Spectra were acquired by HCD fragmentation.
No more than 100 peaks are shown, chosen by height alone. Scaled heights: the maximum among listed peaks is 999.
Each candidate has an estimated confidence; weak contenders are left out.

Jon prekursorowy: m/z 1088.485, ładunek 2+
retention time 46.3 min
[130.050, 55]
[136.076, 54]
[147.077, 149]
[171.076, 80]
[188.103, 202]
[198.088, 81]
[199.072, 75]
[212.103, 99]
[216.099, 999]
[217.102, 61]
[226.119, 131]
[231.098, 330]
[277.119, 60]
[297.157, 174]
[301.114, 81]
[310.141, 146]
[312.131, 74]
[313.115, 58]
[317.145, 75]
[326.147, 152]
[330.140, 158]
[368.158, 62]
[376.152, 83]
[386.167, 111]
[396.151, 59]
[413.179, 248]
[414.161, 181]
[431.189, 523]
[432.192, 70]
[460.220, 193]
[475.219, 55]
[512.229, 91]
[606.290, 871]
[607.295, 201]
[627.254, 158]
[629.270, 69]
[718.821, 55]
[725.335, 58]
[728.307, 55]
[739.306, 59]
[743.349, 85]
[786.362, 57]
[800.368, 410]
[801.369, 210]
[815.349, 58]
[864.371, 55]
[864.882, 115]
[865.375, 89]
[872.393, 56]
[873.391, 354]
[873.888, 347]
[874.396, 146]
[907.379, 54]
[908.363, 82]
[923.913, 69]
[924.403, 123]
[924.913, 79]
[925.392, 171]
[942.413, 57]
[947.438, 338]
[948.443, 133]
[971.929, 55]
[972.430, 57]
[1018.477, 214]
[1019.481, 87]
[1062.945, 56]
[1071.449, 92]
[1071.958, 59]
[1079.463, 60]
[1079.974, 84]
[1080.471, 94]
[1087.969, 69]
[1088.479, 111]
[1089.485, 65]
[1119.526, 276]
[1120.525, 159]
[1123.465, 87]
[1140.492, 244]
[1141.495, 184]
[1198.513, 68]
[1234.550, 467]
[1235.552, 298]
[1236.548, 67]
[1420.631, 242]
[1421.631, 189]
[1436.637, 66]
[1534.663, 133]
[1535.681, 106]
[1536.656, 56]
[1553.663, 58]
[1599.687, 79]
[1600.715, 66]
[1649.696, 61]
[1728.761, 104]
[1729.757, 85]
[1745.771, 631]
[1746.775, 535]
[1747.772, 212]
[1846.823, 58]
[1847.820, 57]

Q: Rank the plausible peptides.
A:
1) NTNTPNNWDTAFGHPQAYQ: 99%

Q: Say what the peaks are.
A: {"130.050": "y1-NH3", "136.076": "imm. Y", "147.077": "y1", "188.103": "a2", "198.088": "b2-H2O", "199.072": "b2-NH3", "212.103": "int. PN", "216.099": "b2", "217.102": "b2 isotope", "226.119": "int. PQ", "297.157": "int. PQA", "310.141": "y2", "312.131": "b3-H2O", "313.115": "b3-NH3", "317.145": "int. TNT", "326.147": "int. PNN", "330.140": "b3", "413.179": "b4-H2O", "414.161": "b4-NH3", "431.189": "b4", "432.192": "b4 isotope", "460.220": "int. PQAY", "512.229": "int. PNNW", "606.290": "y5", "607.295": "y5 isotope", "627.254": "int. PNNWD", "739.306": "b7-NH3", "743.349": "y6", "800.368": "y7", "801.369": "y7 isotope", "864.882": "y15-NH3 2+", "873.391": "y15 2+", "873.888": "y15 2+ isotope", "874.396": "y15 2+ 2nd isotope", "923.913": "y16 2+", "924.403": "b8-H2O", "942.413": "b8", "947.438": "y8", "948.443": "y8 isotope", "971.929": "y17-H2O 2+", "972.430": "y17-H2O 2+ isotope", "1018.477": "y9", "1019.481": "y9 isotope", "1088.479": "precursor 2+", "1119.526": "y10", "1120.525": "y10 isotope", "1234.550": "y11", "1235.552": "y11 isotope", "1236.548": "y11 2nd isotope", "1420.631": "y12", "1421.631": "y12 isotope", "1534.663": "y13", "1745.771": "y15", "1746.775": "y15 isotope", "1747.772": "y15 2nd isotope", "1846.823": "y16", "1847.820": "y16 isotope"}

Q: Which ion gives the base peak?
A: m/z 216.099 represents b2, namely the first 2 residues (NT), charge 1+.